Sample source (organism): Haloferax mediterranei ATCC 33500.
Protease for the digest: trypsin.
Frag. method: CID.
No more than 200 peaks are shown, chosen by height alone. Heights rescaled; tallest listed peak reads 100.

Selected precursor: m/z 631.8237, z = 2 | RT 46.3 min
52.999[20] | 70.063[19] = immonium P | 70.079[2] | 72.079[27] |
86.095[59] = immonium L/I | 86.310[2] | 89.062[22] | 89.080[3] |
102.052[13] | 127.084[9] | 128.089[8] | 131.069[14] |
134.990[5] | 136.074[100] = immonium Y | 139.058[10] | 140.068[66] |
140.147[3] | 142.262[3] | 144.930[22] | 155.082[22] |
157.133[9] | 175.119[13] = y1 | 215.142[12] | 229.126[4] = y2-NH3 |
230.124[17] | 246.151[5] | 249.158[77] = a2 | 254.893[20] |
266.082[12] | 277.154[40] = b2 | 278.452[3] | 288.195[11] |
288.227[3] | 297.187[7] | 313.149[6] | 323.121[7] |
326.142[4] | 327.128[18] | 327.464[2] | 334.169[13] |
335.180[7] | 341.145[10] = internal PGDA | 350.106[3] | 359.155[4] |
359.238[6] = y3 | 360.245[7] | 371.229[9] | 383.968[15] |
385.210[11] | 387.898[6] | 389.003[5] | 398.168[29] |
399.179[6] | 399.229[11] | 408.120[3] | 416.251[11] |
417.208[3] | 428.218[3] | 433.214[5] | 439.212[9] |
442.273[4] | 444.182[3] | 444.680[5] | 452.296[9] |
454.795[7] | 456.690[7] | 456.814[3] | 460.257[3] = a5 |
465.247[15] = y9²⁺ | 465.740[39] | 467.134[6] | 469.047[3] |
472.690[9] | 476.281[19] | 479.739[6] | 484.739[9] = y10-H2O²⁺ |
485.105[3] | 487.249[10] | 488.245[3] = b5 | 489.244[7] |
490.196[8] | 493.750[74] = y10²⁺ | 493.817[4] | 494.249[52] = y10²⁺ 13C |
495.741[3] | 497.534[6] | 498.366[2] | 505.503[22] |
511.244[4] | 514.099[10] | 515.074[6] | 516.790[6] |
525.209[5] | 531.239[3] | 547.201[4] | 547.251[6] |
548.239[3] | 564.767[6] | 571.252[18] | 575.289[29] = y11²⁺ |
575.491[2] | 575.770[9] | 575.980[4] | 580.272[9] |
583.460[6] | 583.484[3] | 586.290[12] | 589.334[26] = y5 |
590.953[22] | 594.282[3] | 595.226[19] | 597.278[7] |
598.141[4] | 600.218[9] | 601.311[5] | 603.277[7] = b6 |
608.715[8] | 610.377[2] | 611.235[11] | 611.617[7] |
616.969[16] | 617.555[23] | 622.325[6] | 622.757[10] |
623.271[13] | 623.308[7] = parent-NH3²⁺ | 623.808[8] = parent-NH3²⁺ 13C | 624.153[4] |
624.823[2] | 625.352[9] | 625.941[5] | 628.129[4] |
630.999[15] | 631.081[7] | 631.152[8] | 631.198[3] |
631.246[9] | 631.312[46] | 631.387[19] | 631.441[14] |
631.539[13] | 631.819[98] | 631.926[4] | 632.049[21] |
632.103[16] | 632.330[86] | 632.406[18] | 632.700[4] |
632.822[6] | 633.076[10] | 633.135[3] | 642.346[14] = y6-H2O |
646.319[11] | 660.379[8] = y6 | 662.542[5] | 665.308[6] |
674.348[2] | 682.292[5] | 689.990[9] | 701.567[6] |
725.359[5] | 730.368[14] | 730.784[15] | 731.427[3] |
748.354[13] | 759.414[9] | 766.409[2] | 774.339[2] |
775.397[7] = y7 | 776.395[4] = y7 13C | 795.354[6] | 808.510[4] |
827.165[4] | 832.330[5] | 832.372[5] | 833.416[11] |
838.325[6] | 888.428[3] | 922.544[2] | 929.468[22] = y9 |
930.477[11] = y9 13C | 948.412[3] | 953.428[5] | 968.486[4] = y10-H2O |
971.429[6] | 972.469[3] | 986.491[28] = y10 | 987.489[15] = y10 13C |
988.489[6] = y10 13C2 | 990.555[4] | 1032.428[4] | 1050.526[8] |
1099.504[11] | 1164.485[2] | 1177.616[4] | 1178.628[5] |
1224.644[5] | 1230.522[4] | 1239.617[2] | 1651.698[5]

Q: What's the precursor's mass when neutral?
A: From (m/z − 1.00728) × 2 we get 1261.633 Da.

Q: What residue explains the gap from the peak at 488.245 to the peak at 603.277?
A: A residue mass of 115.027, that of aspartate (D), matches the observed gap of 115.032.

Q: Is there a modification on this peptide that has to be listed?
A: No modification to report.

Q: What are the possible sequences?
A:
1) LYGPGDATEIAR | 99%

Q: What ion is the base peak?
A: m/z 136.074 is due to immonium Y, that is, the immonium ion of tyrosine.